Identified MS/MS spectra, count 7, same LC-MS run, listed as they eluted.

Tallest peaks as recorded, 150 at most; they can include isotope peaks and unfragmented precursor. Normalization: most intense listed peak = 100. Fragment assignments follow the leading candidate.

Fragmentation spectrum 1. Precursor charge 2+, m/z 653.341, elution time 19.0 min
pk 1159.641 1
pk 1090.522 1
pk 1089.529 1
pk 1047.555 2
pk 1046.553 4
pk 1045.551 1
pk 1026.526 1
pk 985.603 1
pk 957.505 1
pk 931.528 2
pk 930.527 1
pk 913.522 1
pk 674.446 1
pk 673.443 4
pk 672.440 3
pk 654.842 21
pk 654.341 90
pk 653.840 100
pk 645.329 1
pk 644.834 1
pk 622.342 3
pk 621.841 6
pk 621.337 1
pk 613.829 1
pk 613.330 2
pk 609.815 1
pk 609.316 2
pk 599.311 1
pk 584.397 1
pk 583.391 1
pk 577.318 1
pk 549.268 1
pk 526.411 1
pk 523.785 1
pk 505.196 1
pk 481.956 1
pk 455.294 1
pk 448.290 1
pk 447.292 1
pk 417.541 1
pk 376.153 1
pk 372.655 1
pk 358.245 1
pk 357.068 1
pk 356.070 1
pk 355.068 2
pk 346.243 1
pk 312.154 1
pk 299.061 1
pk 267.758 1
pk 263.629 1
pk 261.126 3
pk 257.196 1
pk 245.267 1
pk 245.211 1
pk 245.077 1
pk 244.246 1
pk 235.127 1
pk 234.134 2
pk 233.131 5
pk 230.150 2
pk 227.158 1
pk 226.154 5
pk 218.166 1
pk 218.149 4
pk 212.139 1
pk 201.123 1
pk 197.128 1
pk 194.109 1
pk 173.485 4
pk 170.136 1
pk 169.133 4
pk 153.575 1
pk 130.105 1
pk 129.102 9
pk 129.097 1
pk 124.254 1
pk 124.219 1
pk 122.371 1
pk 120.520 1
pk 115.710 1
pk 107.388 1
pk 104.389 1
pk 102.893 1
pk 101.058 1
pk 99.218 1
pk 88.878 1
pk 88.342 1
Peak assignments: a2 at 233.131, y2 at 218.149, y6 at 672.440, b2 at 261.126, a2 iso1 at 234.134, int PKTK at 455.294, b3 at 376.153, int PKTKK at 583.391, b4 at 505.196, y4 at 447.292, y9 at 1045.551, b3-64 at 312.154, y8 at 930.527, y2-17 at 201.123, b2-64 at 197.128, precursor-64^2+ at 621.337, y3 at 346.243, int KTK at 358.245
Best hit: M(ox)LDEEPKTKKA, probability 99%
Intensity explained: 9%; Bond coverage: 7 of 10; Organism: Homo sapiens; Precursor neutral mass: 1304.667 Da

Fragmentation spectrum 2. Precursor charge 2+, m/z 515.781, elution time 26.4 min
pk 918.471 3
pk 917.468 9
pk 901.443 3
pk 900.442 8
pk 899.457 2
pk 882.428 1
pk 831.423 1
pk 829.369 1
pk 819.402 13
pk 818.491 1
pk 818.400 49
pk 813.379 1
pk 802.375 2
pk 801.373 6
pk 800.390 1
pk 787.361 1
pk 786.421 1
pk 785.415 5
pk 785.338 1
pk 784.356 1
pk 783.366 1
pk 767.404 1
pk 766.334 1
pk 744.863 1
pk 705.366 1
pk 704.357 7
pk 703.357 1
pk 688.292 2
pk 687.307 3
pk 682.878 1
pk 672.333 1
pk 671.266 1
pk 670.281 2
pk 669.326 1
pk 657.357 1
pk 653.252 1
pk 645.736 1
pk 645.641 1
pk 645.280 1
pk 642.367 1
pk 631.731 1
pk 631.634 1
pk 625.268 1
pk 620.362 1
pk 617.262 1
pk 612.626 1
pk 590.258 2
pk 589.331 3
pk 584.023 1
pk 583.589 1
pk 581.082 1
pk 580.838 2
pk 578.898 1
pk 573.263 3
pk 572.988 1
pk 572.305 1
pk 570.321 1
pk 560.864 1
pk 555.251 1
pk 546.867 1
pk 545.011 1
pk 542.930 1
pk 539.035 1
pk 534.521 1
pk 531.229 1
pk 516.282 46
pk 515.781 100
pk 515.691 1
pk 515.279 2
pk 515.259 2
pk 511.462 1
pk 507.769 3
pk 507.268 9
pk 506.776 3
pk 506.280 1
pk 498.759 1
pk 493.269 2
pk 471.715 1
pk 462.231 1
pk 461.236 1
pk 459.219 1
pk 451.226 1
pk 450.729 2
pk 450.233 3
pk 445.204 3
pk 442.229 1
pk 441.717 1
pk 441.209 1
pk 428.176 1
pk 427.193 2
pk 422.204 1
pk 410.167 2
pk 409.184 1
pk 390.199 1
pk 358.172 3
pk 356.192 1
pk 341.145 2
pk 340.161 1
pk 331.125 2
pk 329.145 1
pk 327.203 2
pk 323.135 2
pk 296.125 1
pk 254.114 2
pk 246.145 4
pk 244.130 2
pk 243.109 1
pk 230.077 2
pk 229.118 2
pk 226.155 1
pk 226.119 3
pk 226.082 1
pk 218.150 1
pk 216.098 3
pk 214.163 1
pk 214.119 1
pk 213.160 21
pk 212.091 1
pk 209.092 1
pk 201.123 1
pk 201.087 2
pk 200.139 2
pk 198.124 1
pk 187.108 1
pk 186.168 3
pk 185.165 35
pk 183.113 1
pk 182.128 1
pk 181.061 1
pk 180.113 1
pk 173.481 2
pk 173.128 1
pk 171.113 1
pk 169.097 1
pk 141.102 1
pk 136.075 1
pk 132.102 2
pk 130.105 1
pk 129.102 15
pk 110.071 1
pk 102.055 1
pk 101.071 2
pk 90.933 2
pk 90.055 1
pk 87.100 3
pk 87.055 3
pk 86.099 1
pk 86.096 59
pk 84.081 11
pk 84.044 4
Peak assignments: precursor^2+ at 515.781, imm. L/I at 86.096, y7 at 818.400, precursor^2+ iso1 at 516.282, a2 at 185.165, b2 at 213.160, y7 iso1 at 819.402, imm. K-17 at 84.081, y8 at 917.468, precursor-17^2+ at 507.268, y8-17 at 900.442, y6 at 704.357, y7-17 at 801.373, b7 at 785.415, y2 at 246.145, imm. Q-17 at 84.044, b8^2+ at 450.233, precursor-17^2+ iso1 at 507.769, int NDKS at 445.204, precursor-18^2+ at 506.776, imm. N at 87.055, int SQ at 216.098, y5 at 589.331, a2 iso1 at 186.168, y8 iso1 at 918.471, int NDK at 358.172, imm. L/I iso1 at 87.100, y8-17 iso1 at 901.443, y2-17 at 229.118, b8 at 899.457, int DK at 244.130, imm. Q at 101.071, y1 at 132.102, b3 at 327.203, y7-17 iso1 at 802.375, int ND at 230.077, y7-18 at 800.390, b8-17 at 882.428, b5 at 570.321, y4 at 461.236, int VND at 329.145, b4 at 442.229, b2 iso1 at 214.163, b7 iso1 at 786.421, b8-17^2+ at 441.717, y6 iso1 at 705.366, b6 at 657.357, int QN at 243.109, int VN at 214.119, int DKSQ at 459.219, y5-17 at 572.305, b7-18 at 767.404, y3-18 at 356.192
Best hit: IVNDKSQNL, probability 99%
Intensity explained: 79%; Bond coverage: 8 of 8; Organism: Homo sapiens; Precursor neutral mass: 1029.547 Da

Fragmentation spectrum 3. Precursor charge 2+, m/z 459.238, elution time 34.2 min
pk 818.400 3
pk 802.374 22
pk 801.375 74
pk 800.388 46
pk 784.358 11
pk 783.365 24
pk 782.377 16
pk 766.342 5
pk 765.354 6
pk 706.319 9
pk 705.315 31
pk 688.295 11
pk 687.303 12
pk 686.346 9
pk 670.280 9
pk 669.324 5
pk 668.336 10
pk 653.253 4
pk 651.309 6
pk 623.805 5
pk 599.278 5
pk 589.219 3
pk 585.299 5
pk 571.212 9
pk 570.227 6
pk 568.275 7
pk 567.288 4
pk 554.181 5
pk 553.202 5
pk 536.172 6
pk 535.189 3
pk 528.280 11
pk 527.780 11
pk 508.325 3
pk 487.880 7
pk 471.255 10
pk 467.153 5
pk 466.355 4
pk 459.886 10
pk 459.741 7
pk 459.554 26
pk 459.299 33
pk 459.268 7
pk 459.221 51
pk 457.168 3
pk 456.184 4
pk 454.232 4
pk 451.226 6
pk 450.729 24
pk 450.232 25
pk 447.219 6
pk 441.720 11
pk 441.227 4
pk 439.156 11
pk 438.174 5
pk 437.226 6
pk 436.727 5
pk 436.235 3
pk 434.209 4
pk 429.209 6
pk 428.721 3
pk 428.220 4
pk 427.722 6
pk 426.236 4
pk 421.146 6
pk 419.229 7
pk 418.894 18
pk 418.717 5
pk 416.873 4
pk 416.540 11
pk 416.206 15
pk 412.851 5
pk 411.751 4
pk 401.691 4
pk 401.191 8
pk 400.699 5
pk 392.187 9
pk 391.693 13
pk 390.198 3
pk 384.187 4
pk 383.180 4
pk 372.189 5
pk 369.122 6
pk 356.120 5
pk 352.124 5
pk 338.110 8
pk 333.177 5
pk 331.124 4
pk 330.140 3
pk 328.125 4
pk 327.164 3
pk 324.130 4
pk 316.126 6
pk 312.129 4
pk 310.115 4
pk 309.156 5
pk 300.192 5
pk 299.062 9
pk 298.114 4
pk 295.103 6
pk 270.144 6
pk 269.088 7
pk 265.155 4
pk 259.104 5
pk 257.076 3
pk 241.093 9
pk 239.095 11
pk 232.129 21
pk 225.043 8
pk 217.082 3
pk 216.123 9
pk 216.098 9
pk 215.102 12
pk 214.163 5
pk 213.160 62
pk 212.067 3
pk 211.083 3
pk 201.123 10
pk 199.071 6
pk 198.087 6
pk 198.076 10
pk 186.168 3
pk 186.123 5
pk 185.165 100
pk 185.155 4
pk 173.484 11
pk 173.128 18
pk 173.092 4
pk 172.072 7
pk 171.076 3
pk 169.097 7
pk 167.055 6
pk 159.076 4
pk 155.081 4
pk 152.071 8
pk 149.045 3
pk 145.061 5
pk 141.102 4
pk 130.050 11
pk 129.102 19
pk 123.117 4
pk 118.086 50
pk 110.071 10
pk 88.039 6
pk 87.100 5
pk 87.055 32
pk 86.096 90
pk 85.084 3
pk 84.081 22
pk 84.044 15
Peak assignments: a2 at 185.165, imm. L/I at 86.096, y9-17 at 801.375, b2 at 213.160, y1 at 118.086, b9 at 800.388, imm. N at 87.055, y8 at 705.315, precursor-18^2+ at 450.232, b9-17 at 783.365, y9-17 iso1 at 802.374, y2 at 232.129, int LS-28 at 173.128, b9-18 at 782.377, y8-18 at 687.303, y2-17 at 215.102, y8-17 at 688.295, b8-18 at 668.336, int LS at 201.123, b5 at 471.255, int TN at 216.098, y8 iso1 at 706.319, int SGN-18 at 241.093, b8 at 686.346, int GN at 172.072, b7-17 at 568.275, y5 at 447.219, int SGNG at 316.126, y5-18 at 429.209, int TN-18 at 198.087, int SGN at 259.104, imm. L/I iso1 at 87.100, b7 at 585.299, y4-18 at 372.189, int SG at 145.061, b8-17 at 669.324, b3 at 300.192, y3 at 333.177, b2 iso1 at 214.163, int GT at 159.076, b7-18 at 567.288, b5-17 at 454.232, y9 at 818.400, y4 at 390.198, int NGGT at 330.140, a2 iso1 at 186.168
Best hit: VLSGNGGTNV, probability 99%
Intensity explained: 51%; Bond coverage: 8 of 9; Organism: Homo sapiens; Precursor neutral mass: 916.461 Da

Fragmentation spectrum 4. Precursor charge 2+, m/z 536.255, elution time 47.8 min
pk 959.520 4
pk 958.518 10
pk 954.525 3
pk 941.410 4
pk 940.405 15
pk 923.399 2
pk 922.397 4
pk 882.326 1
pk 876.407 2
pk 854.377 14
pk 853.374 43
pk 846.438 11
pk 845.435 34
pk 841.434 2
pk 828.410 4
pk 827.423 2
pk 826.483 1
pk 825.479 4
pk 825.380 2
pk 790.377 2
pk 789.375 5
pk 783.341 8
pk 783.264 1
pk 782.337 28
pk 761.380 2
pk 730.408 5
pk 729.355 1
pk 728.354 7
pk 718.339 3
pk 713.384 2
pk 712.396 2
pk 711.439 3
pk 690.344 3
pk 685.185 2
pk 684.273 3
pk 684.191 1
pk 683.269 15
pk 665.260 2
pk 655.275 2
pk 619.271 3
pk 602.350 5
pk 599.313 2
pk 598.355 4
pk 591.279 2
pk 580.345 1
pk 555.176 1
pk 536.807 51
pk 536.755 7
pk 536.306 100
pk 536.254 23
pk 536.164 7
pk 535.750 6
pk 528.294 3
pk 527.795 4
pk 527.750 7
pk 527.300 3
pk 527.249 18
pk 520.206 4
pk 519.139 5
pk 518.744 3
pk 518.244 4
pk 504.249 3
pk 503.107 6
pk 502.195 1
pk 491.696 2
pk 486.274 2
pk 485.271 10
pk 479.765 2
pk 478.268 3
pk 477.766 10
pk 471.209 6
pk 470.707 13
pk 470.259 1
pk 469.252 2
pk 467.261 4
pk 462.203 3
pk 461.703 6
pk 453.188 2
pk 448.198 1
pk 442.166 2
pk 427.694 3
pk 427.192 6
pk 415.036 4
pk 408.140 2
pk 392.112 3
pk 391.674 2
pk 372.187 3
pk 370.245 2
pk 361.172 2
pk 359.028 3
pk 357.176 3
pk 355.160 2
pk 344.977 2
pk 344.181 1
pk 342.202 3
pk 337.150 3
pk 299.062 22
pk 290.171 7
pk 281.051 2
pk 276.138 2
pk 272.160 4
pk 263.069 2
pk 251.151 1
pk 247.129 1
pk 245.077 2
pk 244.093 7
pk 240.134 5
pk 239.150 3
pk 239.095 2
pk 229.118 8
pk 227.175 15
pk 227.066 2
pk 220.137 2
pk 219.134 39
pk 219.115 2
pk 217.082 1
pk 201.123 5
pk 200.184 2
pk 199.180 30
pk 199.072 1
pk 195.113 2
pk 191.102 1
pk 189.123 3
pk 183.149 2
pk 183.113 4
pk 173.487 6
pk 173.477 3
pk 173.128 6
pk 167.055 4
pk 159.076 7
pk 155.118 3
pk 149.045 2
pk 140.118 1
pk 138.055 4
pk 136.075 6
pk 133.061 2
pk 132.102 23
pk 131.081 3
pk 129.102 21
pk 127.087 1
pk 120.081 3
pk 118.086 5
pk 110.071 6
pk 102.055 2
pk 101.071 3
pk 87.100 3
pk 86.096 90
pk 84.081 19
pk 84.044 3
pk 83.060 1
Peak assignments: imm. L/I at 86.096, b7 at 853.374, y2 at 219.134, b6 at 782.337, y1 at 132.102, precursor^2+ at 536.254, imm. K-17 at 84.081, precursor-18^2+ at 527.249, b5 at 683.269, b8 at 940.405, b7 iso1 at 854.377, b8^2+ at 470.707, b6 iso1 at 783.341, int AS at 159.076, y3 at 290.171, precursor^2+ iso1 at 536.755, precursor-18^2+ iso1 at 527.750, imm. Y at 136.075, b8-18^2+ at 461.703, b8^2+ iso1 at 471.209, b7^2+ at 427.192, y2-18 at 201.123, b7-64 at 789.375, y3-18 at 272.160, b8-18 at 922.397, b8 iso1 at 941.410, b4 at 520.206, int M(ox)DE at 392.112, b5 iso1 at 684.273, imm. L/I iso1 at 87.100, b5-64 at 619.271, b6-64 at 718.339, imm. E-18 at 84.044, int AS-28 at 131.081, b8-18^2+ iso1 at 462.203, b7^2+ iso1 at 427.694, y2 iso1 at 220.137, int DEY at 408.140, int M(ox)D at 263.069, imm. E at 102.055, b2 at 276.138, b5-18 at 665.260, a5 at 655.275, b7-64 iso1 at 790.377, b8-18 iso1 at 923.399, b6^2+ at 391.674, b8-64 at 876.407, int DE-18 at 227.066, int DE at 245.077, a7 at 825.380, int M(ox)DEY at 555.176, int DE-28 at 217.082, b4-18 at 502.195
Best hit: KM(ox)DEYVASL, probability 99%
Intensity explained: 46%; Bond coverage: 6 of 8; Precursor neutral mass: 1070.495 Da
Probable second peptide in the scan: ILDQKINEV/2 at m/z 536.31, with y1 at 118.086, b2 at 227.175, y2 at 247.129, b3 at 342.202, y3 at 361.172, b4 at 470.259, b5 at 598.355, y5 at 602.350, b6 at 711.439, y6 at 730.408, b7 at 825.479, y7 at 845.435, b8 at 954.525, y8 at 958.518

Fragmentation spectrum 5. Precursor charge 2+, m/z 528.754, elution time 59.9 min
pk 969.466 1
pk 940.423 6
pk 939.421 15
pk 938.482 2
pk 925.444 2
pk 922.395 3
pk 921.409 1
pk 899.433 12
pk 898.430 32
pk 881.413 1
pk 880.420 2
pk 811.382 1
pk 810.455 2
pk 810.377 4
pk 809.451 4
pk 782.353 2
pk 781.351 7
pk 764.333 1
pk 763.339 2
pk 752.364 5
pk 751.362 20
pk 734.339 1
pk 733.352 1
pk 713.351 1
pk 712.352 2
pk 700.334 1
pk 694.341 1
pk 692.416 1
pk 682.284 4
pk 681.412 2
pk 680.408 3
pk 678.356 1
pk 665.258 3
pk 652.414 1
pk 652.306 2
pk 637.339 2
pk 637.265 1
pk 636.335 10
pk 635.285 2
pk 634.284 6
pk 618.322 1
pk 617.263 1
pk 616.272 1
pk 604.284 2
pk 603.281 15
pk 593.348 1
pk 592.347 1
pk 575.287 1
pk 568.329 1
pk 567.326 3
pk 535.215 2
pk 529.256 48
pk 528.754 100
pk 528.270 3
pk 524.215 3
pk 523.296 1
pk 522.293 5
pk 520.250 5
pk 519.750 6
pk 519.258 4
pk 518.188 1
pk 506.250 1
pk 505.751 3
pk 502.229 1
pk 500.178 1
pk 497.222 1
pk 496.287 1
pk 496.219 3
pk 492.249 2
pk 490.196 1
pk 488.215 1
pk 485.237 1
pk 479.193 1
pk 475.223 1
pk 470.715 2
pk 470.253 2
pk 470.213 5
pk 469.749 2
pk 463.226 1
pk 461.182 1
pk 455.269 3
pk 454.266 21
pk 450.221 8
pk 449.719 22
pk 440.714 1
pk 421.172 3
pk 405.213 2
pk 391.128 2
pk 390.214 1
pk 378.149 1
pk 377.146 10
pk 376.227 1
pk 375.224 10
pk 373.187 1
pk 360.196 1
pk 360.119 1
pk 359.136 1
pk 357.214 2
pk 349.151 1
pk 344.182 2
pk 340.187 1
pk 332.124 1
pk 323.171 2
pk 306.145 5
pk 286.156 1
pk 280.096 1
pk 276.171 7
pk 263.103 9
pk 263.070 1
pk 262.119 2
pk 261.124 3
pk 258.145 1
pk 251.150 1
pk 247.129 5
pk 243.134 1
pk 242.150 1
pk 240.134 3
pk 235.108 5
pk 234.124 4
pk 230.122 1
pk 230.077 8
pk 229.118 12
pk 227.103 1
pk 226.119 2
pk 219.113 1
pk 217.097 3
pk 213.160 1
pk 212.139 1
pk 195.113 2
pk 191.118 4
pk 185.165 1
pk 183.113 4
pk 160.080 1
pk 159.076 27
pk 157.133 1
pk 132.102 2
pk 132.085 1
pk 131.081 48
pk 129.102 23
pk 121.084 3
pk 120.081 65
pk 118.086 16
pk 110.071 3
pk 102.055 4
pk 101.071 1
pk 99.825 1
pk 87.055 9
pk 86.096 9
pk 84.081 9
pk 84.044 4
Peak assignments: precursor^2+ at 528.754, imm. F at 120.081, a2 at 131.081, precursor^2+ iso1 at 529.256, y7 at 898.430, b2 at 159.076, y7^2+ at 449.719, y6 at 751.362, y1 at 118.086, b8 at 939.421, y2-18 at 229.118, y7 iso1 at 899.433, y3 at 375.224, y5 at 636.335, int FDN at 377.146, imm. K-17 at 84.081, imm. N at 87.055, int FD at 263.103, int DN at 230.077, y7^2+ iso1 at 450.221, int FK at 276.171, precursor-18^2+ at 519.750, b8 iso1 at 940.423, b8^2+ at 470.213, y4 at 522.293, b3 at 306.145, y2 at 247.129, y6 iso1 at 752.364, int FD-28 at 235.108, precursor-18^2+ iso1 at 520.250, int AF-28 at 191.118, imm. E-18 at 84.044, int NFKE at 519.258, int NF-28 at 234.124, b7 at 810.377, b6 at 682.284, imm. E at 102.055, int FDNF at 524.215, imm. F iso1 at 121.084, b4 at 421.172, int KE-18 at 240.134, b6-17 at 665.258, b8-17 at 922.395, y3-18 at 357.214, y7-18 at 880.420, int FKE at 405.213, int NF at 262.119, b8^2+ iso1 at 470.715, y5 iso1 at 637.339, b5 at 535.215, y6-18 at 733.352, int NFK at 390.214, b5-17 at 518.188, b7 iso1 at 811.382, y8 at 969.466, y4 iso1 at 523.296, b8-18 at 921.409, y6-17 at 734.339, y2-18 iso1 at 230.122, a2 iso1 at 132.085, y8^2+ at 485.237, y3 iso1 at 376.227, int FDN iso1 at 378.149, y5-18 at 618.322, y7-18^2+ at 440.714, int AF at 219.113, b2 iso1 at 160.080, int KE at 258.145
Best hit: SAFDNFKEV, probability 99%
Intensity explained: 75%; Bond coverage: 8 of 8; Organism: Homo sapiens; Precursor neutral mass: 1055.493 Da

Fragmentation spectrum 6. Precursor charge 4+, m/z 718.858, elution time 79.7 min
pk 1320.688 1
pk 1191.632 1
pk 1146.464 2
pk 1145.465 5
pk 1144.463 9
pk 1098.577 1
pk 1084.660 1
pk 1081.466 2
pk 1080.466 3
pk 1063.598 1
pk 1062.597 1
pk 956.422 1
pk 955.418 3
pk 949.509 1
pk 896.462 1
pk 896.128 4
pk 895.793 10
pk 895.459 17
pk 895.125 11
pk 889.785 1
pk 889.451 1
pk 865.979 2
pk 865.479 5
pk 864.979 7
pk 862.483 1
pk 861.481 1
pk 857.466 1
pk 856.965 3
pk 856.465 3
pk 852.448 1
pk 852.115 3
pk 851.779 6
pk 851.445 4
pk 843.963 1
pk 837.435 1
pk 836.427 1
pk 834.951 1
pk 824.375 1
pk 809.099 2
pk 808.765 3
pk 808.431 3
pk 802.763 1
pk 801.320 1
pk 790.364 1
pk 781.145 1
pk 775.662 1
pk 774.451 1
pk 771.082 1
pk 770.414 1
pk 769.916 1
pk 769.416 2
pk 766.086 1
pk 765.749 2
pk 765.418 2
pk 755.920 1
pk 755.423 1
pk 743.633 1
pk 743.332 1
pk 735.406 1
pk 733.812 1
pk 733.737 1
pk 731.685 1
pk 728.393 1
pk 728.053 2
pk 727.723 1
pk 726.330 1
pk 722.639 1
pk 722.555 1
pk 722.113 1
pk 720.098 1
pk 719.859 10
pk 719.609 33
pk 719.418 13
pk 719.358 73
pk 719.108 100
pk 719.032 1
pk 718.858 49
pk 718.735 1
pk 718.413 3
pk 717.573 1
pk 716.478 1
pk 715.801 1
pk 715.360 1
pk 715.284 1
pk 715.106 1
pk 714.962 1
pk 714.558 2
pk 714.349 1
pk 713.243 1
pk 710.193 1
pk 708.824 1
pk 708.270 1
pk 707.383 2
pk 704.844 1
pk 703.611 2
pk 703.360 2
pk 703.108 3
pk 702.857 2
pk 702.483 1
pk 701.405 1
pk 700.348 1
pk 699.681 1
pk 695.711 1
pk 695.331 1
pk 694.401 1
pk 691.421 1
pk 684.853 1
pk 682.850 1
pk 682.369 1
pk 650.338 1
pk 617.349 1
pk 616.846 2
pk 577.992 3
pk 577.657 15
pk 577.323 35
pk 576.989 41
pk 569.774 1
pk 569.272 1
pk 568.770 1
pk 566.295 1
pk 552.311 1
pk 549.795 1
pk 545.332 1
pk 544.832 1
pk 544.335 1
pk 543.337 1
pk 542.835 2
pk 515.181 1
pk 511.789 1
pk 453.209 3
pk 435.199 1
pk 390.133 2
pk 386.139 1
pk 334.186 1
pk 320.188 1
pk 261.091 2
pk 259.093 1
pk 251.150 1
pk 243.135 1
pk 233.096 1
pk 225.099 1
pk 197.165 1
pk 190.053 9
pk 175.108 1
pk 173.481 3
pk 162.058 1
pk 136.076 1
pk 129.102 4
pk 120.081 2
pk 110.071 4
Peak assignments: precursor^4+ iso1 at 719.108, precursor^4+ iso2 at 719.358, precursor^4+ at 718.858, y15^3+ at 576.989, y15^3+ iso1 at 577.323, precursor^4+ iso3 at 719.609, y23^3+ iso1 at 895.459, y15^3+ iso2 at 577.657, y23^3+ at 895.125, y23^3+ iso2 at 895.793, b1 at 190.053, b9 at 1144.463, y15^2+ at 864.979, y22^3+ iso1 at 851.779, y15^2+ iso1 at 865.479, b9 iso1 at 1145.465, imm. H at 110.071, y22^3+ at 851.445, y23^3+ iso3 at 896.128, y15-17^2+ at 856.465, precursor-64^4+ iso1 at 703.108, b9-64 at 1080.466, y15^3+ iso3 at 577.992, y21^3+ iso1 at 808.765, y15-17^2+ iso1 at 856.965, y22^3+ iso2 at 852.115, int HSLD at 453.209, y21^3+ at 808.431, imm. F at 120.081, y15^2+ iso2 at 865.979, precursor-64^4+ at 702.857, precursor-64^4+ iso2 at 703.360, y20^3+ iso1 at 765.749, y19^3+ iso1 at 728.053, int MEE at 390.133, y7 at 707.383, b9 iso2 at 1146.464, b9-64 iso1 at 1081.466, y21^3+ iso2 at 809.099, int ME at 261.091, y20^3+ at 765.418, precursor-64^4+ iso3 at 703.611, y8 at 836.427, y9 at 949.509, y19^3+ at 727.723, y20^3+ iso2 at 766.086, precursor-18^4+ at 714.349, y10 at 1062.597, y19^3+ iso2 at 728.393, int EE at 259.093, int ME-28 at 233.096, b4-64 at 515.181, y8 iso1 at 837.435, a1 at 162.058, b3-64 at 386.139, int LH at 251.150, y15-17^2+ iso2 at 857.466, y10 iso1 at 1063.598, int HS at 225.099, y11 at 1191.632, int EL at 243.135, y2 at 175.108, y22^3+ iso3 at 852.448
Best hit: (ac)-M(ox)MEELHSLDPRRQELLEARFTGVG, probability 90%; (ac)-MM(ox)EELHSLDPRRQELLEARFTGVG, probability 5%
Intensity explained: 83%; Bond coverage: 12 of 23; Organism: Homo sapiens; Precursor neutral mass: 2871.403 Da

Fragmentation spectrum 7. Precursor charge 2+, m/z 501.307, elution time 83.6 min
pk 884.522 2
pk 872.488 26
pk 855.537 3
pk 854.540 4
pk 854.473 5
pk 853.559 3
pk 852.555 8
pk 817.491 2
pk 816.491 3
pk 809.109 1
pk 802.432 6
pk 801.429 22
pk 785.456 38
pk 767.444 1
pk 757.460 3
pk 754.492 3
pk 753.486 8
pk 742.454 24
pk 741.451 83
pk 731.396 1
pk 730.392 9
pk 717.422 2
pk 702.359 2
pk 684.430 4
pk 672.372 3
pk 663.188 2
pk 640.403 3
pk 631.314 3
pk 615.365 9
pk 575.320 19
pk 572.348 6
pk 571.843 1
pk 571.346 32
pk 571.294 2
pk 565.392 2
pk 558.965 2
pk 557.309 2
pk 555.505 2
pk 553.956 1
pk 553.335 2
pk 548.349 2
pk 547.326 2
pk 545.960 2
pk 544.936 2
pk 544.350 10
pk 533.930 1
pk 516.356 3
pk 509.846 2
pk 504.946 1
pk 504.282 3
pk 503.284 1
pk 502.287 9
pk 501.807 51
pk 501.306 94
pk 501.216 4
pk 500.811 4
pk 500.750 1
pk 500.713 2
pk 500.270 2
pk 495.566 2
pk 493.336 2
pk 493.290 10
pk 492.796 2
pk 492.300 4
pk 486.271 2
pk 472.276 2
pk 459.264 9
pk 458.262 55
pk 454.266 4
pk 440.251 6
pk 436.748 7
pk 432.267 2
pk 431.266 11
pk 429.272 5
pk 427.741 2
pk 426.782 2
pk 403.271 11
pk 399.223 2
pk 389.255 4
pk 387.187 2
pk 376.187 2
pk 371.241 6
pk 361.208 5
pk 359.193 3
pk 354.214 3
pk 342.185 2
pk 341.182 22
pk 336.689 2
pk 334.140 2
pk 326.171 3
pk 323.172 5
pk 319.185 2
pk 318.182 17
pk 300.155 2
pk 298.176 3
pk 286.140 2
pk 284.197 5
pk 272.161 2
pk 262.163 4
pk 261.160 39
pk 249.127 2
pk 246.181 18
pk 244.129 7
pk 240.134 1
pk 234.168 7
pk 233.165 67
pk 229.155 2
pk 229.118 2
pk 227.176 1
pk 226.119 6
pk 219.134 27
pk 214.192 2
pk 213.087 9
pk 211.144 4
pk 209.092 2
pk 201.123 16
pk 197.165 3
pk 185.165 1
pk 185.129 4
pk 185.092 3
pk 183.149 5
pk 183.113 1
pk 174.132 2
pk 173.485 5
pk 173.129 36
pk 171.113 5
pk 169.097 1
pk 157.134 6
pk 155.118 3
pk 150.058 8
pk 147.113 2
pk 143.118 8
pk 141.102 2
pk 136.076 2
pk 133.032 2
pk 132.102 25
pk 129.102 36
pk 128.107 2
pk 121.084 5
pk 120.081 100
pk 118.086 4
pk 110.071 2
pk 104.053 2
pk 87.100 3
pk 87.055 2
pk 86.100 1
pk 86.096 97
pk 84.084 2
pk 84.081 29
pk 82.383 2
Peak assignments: imm. F at 120.081, imm. L/I at 86.096, precursor^2+ at 501.306, y7 at 741.451, a2 at 233.165, y4 at 458.262, precursor^2+ iso1 at 501.807, b2 at 261.160, y5 at 571.346, imm. K-17 at 84.081, y7 iso1 at 742.454, int PDK at 341.182, y2 at 246.181, b3 at 318.182, a4 at 403.271, b4 at 431.266, b5 at 544.350, y4 iso1 at 459.264, int PD at 213.087, int LG-28 at 143.118, int DK at 244.129, a2 iso1 at 234.168, y4-18 at 440.251, y5 iso1 at 572.348, y3 at 361.208, int LGI at 284.197, int LP-28 at 183.149, int LG at 171.113, imm. F iso1 at 121.084, y8 at 854.540, int LPDK at 454.266, y1 at 118.086, precursor-18^2+ at 492.300, b2 iso1 at 262.163, int LP at 211.144, y6 at 684.430, imm. L/I iso1 at 87.100, int PD-28 at 185.092, int LPD at 326.171, a5 at 516.356, y8 iso1 at 855.537, y2-17 at 229.155, int PDK iso1 at 342.185, b3 iso1 at 319.185, y5-18 at 553.335, b8 at 884.522, b4 iso1 at 432.267, int IL at 227.176
Best hit: FLGILPDKV, probability 99%
Intensity explained: 63%; Bond coverage: 8 of 8; Organism: Homo sapiens; Precursor neutral mass: 1000.599 Da
Probable second peptide in the scan: KLFDAPLSI/2 at m/z 502.30, with y1 at 132.102, y2 at 219.134, b3 at 389.255, y4 at 429.272, b4 at 504.282, b5 at 575.320, b6 at 672.372, b7 at 785.456, b8 at 872.488

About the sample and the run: This one is from Homo sapiens. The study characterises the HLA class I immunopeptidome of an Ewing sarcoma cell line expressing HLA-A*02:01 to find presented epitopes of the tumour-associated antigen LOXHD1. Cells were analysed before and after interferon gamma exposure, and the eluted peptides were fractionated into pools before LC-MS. Recorded for this sample: run type: fraction series; strain: SK-N-MC expressing HLA-A*02:01; material: cells; health: Ewing sarcoma; treatment: interferon gamma; dose: 100 IU/mL; time: 24 h; extract: HLA class I peptides (bb7.2 immunoprecipitation); fraction: 9. Keep in mind that nobody digested this sample with a protease before measuring it. Acquisition: HCD on Orbitrap Fusion.